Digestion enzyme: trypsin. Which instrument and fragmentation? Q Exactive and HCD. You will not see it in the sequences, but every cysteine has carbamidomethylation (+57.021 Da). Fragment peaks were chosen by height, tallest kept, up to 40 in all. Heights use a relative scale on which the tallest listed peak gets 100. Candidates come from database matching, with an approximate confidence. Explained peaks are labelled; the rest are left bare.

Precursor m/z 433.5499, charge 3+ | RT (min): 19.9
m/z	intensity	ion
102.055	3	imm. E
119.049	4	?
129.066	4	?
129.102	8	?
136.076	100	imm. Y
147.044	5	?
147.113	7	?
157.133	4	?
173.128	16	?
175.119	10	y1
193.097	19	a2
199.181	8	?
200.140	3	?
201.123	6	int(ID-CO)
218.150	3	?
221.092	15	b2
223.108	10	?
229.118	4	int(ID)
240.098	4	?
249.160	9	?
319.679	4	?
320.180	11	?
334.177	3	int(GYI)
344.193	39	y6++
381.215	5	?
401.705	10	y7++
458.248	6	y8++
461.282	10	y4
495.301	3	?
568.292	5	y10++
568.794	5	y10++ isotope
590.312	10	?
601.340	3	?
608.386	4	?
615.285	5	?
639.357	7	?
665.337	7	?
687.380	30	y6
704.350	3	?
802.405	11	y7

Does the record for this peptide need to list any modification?
No reportable modification.

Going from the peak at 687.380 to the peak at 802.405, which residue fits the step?
Peak-to-peak difference 115.025; matches aspartate (D), residue mass 115.027.

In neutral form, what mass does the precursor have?
1297.628 Da, the result of (m/z minus 1.00728) times 3.

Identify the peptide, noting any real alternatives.
YGYIDPEGTKR
How sure: 0.99

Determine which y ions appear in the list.
y1, y4, y6, y7, y8 and y10.

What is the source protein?
Uncharacterized protein (PSYICH_LOCUS6839, A0A9P0CX45), residues 263 to 273.

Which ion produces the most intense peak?
m/z 136.076, ion imm. Y, the immonium ion of tyrosine.

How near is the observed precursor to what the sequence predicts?
Theoretical m/z 433.5507; mass error -1.8 ppm.